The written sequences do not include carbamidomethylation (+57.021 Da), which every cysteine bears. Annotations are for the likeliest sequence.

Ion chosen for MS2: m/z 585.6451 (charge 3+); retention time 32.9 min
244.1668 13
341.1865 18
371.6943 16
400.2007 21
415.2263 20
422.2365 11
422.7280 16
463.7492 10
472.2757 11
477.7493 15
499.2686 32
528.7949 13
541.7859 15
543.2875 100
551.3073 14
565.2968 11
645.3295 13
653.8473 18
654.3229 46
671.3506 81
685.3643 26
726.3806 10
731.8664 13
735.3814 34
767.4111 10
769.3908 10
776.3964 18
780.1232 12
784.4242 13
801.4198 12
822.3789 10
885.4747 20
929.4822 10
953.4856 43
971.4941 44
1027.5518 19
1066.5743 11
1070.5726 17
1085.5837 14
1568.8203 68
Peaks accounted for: 543.2875 (y5); 671.3506 (y6); 1568.8203 (y15); 654.3229 (y6-NH3); 971.4941 (b10); 953.4856 (b10-H2O); 735.3814 (y14^2); 499.2686 (internal-VVYH); 685.3643 (b6); 400.2007 (b8^2); 885.4747 (y8); 415.2263 (y4); 653.8473 (y13^2); 341.1865 (y3-NH3); 776.3964 (y15-NH3^2); 1070.5726 (y11); 371.6943 (b7^2); 244.1668 (y2); 784.4242 (y7); 645.3295 (y13-NH3^2); 1066.5743 (b11-H2O); 726.3806 (y14-H2O^2); 767.4111 (y7-NH3)
Best candidate: SVVYHVGGATLQQGNPK
Match confidence: 99%
Other contenders: nothing close
PTMs: none
Calculated mass: 1753.9111 Da
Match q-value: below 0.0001
Precursor neutral mass: 1753.913 Da
Order taken from the database: S1-V2, H5-V6, G14-N15, P16-K17

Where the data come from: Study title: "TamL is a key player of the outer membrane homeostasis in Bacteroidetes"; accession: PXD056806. Sample source (organism): Flavobacterium johnsoniae. Experimental condition: medium: CYE medium. The sample was digested using trypsin. Tandem mass spectra were obtained on timsTOF Pro.